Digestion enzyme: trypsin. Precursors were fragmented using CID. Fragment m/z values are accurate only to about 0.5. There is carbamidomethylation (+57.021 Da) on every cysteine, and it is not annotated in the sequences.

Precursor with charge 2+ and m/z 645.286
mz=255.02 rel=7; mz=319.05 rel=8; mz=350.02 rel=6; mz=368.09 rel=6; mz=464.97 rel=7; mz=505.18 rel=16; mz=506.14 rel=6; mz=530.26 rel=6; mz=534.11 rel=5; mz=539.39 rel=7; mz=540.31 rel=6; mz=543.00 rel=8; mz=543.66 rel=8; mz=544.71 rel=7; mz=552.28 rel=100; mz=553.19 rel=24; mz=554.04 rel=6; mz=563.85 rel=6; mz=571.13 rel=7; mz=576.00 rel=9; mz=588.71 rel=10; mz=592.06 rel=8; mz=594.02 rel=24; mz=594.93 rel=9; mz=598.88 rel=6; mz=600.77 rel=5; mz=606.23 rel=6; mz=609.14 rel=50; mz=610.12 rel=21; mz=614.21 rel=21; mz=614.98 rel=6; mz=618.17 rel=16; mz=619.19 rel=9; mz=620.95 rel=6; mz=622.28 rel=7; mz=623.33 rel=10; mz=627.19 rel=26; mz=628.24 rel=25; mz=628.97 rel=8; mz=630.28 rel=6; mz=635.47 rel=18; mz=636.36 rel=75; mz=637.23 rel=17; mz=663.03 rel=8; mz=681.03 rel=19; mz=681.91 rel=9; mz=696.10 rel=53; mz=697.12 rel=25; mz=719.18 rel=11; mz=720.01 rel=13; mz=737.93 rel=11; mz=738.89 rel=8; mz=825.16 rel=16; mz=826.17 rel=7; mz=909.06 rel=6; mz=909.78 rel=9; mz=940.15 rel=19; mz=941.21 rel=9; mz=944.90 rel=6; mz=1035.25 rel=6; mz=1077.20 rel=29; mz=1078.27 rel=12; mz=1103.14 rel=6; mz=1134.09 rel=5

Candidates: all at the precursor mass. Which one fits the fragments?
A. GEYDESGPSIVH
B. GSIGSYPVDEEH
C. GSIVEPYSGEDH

GEYDESGPSIVH, choice A.

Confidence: 99%
Matched peaks: 255.02 -> y2, 368.09 -> y3, 609.14 -> y6, 696.10 -> y7, 825.16 -> y8, 940.15 -> y9, 464.97 -> b4, 594.02 -> b5, 681.03 -> b6, 737.93 -> b7, 1035.25 -> b10, 534.11 -> y5-18, 576.00 -> b5-18, 663.03 -> b6-18, 720.01 -> b7-18, 552.28 -> y5 or y10^2, 636.36 -> precursor-18^2, 594.93 -> b5 iso1, 610.12 -> y6 iso1, 681.91 -> b6 iso1, 697.12 -> y7 iso1, 826.17 -> y8 iso1, 941.21 -> y9 iso1